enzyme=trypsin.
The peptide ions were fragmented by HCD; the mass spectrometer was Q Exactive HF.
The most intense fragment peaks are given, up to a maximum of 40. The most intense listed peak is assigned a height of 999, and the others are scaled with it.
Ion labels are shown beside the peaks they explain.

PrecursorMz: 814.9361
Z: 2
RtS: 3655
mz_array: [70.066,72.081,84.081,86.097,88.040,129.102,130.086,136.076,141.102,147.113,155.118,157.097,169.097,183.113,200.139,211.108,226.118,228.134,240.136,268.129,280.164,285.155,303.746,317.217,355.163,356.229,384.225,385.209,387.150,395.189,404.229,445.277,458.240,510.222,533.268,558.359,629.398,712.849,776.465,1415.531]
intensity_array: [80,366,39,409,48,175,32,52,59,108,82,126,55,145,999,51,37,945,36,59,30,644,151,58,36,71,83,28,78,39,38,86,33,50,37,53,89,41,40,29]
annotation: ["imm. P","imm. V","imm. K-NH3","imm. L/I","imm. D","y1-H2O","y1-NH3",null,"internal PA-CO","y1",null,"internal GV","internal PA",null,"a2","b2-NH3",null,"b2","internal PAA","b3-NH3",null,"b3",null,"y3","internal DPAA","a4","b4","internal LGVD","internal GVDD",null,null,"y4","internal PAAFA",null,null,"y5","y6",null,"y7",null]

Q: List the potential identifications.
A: NLGVDDPAAFALQAVK (near certain, 99%)